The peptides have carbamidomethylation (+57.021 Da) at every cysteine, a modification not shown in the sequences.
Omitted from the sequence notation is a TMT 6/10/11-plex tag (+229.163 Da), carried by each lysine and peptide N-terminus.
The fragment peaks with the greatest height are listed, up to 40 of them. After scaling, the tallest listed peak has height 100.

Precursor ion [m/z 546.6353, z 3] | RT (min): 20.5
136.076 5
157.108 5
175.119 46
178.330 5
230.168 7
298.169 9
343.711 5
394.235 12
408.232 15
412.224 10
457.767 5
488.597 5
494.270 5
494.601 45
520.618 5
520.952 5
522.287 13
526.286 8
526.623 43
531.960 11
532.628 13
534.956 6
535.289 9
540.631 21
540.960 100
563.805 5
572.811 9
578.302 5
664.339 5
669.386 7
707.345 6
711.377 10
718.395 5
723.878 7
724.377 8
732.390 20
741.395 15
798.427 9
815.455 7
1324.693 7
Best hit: RTAQEVETYRR
Chance of being right: 0.99
Other candidates: none close
PTMs: only the fixed ones
Intensity explained: 60%
Cleavages seen: 6 of 10
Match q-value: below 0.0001
From protein: Probable ATP-dependent RNA helicase DDX5 (DDX5, P17844)
Residues: 68-78
Protein's organism: Homo sapiens
Neutral mass: 1636.884 Da
Order not shown by the fragments: R1-Q4, Y9-R10
Labelled peaks: precursor-NH3³⁺ (540.960) | y1 (175.119) | precursor-H2O³⁺ (540.631) | b10²⁺ (732.390) | b5²⁺ (408.232) | b7²⁺ (522.287) | y6²⁺ (412.224) | b5-NH3 (798.427) | b8²⁺ (572.811) | y4²⁺ (298.169) | y5 (724.377) | cleaved tag (230.168) | b10-NH3²⁺ (723.878) | b5 (815.455) | b4-NH3 (669.386) | y5-NH3 (707.345) | y1-H2O (157.108) | b6²⁺ (457.767) | imm Y (136.076) | b8-H2O²⁺ (563.805) | b4²⁺ (343.711) | y4-NH3 (578.302)

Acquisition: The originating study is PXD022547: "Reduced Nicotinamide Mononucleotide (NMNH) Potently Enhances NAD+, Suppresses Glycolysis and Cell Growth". The sample is from Homo sapiens. Sample details: material: cultured cells. The proteins had been digested by trypsin. Fragmentation: HCD; instrument: Orbitrap Fusion Lumos.